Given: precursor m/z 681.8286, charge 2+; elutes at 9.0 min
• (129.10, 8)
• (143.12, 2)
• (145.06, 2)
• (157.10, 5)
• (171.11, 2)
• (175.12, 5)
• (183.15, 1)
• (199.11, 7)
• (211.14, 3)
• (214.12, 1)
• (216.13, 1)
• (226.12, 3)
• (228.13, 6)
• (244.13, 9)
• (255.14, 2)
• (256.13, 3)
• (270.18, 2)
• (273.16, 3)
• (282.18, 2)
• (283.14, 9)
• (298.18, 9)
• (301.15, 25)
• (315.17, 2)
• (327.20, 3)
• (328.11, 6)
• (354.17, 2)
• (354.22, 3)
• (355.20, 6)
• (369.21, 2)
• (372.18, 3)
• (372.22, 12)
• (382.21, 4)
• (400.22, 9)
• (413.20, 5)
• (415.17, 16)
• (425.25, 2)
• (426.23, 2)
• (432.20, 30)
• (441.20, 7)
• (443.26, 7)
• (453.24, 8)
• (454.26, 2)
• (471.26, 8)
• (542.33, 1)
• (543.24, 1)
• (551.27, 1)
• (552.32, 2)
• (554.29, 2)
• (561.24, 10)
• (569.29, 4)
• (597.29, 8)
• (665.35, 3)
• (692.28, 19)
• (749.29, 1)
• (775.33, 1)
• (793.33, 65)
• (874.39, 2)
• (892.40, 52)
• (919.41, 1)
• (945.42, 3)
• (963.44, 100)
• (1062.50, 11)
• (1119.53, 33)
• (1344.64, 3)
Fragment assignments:
129.10 internal GV-CO
143.12 internal VA-CO
145.06 b2
157.10 internal GV
171.11 internal VA
175.12 y1
214.12 internal GVG
216.13 a3
226.12 b3-H2O
228.13 internal GVA
244.13 b3
270.18 internal VAV
273.16 a4
283.14 b4-H2O
301.15 b4
327.20 internal VGVA
372.22 a5
382.21 b5-H2O
400.22 b5
415.17 y3-NH3
432.20 y3
443.26 a6
453.24 b6-H2O
471.26 b6
543.24 y4-H2O
552.32 b7-H2O
561.24 y4
692.28 y5
793.33 y6
874.39 y7-H2O
892.40 y7
945.42 y8-H2O
963.44 y8
1062.50 y9
1119.53 y10
Potential peptides:
#1 SGVGVAVTMEPC(cam)R	99%
Modified residues: carbamidomethylation on C12 | Share of listed intensity explained: 83% | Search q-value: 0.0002 | Neutral mass: 1361.643 Da

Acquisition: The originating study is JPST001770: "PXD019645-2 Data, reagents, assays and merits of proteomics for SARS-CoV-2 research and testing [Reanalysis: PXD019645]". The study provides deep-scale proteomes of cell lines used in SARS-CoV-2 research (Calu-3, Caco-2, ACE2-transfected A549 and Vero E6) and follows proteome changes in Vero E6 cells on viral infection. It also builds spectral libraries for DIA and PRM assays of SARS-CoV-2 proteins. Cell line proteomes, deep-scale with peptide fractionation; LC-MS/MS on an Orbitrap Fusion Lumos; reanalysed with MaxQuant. Cleaved with trypsin. Spectrometer: Orbitrap Fusion Lumos.